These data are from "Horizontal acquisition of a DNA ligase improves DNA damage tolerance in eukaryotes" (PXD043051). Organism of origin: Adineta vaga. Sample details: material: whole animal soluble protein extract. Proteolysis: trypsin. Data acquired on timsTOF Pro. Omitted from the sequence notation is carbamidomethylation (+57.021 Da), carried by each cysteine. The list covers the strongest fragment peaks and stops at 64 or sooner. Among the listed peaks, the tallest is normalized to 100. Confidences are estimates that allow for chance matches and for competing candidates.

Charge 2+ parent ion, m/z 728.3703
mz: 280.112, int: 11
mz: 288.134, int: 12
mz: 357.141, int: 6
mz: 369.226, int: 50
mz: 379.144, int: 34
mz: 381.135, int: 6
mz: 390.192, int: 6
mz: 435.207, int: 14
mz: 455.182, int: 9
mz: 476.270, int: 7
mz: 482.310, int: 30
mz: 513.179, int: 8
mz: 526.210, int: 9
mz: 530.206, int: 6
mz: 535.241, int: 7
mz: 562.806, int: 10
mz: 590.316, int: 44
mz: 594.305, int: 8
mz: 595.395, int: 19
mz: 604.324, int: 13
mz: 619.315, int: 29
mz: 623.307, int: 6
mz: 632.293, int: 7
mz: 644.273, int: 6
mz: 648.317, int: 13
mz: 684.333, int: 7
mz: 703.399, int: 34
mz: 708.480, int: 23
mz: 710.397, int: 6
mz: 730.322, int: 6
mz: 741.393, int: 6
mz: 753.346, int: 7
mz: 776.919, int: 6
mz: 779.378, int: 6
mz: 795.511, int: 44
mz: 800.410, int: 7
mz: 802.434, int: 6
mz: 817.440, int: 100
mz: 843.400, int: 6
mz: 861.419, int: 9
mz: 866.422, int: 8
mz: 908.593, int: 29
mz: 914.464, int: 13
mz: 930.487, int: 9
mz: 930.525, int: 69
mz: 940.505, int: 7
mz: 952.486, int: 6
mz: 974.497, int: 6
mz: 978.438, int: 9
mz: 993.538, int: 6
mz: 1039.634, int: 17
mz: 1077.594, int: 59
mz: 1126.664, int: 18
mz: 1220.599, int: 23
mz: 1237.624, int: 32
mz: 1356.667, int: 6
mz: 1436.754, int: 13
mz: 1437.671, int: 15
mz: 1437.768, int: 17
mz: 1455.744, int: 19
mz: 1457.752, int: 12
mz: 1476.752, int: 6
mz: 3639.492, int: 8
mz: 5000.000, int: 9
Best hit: AFCFLNLNSIEK
Chance of being right: 99%
Modified residues: only the fixed ones
Calculated monoisotopic mass: 1454.7228 Da
Bonds covered: 7 of 11
Explained peaks: 476.270 y4 | 590.316 y5 +N | 703.399 y6 +L | 817.440 y7 +N | 930.525 y8 +L | 1077.594 y9 +F | 1237.624 y10 +C | 619.315 y10^2 | 379.144 b3 +AFC | 526.210 b4 +F | 753.346 b6 +LN | 866.422 b7 +L | 800.410 y7-NH3 | 1220.599 y10-NH3 | 684.333 y11-NH3^2